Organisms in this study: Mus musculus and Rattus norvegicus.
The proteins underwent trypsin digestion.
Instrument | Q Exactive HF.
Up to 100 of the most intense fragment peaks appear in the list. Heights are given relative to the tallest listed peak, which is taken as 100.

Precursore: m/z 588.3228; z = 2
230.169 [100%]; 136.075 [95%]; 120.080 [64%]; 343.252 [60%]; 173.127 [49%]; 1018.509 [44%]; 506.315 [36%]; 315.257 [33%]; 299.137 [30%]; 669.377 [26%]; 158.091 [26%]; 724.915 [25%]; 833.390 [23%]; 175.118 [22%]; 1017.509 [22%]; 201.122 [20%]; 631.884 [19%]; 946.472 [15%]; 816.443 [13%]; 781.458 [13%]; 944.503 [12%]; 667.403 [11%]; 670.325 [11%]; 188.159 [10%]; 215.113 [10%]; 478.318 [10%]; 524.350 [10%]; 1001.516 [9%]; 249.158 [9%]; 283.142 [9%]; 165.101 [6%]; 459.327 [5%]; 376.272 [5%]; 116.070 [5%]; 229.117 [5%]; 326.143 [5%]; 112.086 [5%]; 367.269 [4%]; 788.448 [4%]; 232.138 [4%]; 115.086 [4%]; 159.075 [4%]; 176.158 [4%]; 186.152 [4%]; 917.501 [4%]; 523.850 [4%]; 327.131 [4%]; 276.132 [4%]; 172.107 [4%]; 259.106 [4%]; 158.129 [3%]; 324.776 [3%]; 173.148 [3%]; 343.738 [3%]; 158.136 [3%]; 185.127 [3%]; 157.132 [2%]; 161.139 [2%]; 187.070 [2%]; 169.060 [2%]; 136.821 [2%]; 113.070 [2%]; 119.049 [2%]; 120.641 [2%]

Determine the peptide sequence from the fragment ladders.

With m/z 588.3228 and charge 2+, the precursor has a neutral mass of 1174.631 Da.

In the y series, reading runs from the C-terminus and begins at water plus a proton (19.018):
y1 175.118: +156.100 = R
y2 232.138: +57.020 = G
y 670.325: +438.187 = residues left unassigned
y 833.390: +163.065 = Y
Delta (MH+ - last y): 342.25 = L/I with the terminal +229.16

b-ion ladder, read starting at the N-terminus, from a single proton (1.007):
b1 343.252: +342.245 = L/I with the terminal +229.16
b2 506.315: +163.063 = Y
b3 669.377: +163.062 = Y
b4 816.443: +147.066 = F
b5 944.503: +128.060 = Q
b6 1001.516: +57.013 = G
From the last b ion to the whole peptide (MH+, less water): 156.11 = R

Peptide: [TMT6plex]-LYYFQGR | calculated mass: 1174.634 Da. These steps cannot tell L from I.

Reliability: almost certain
Identified fragments: 230.169 tag ion, 136.075 immonium Y, 120.080 immonium F, 343.252 b1, 506.315 b2, 315.257 a1, 299.137 internal-YY-28, 669.377 b3, 158.091 y1-17, 833.390 y6, 175.118 y1, 816.443 b4, 944.503 b5, 670.325 y5, 215.113 y2-17, 478.318 a2, 1001.516 b6, 112.086 immonium R-17, 788.448 a4, 232.138 y2, 327.131 internal-YY, 276.132 internal-FQ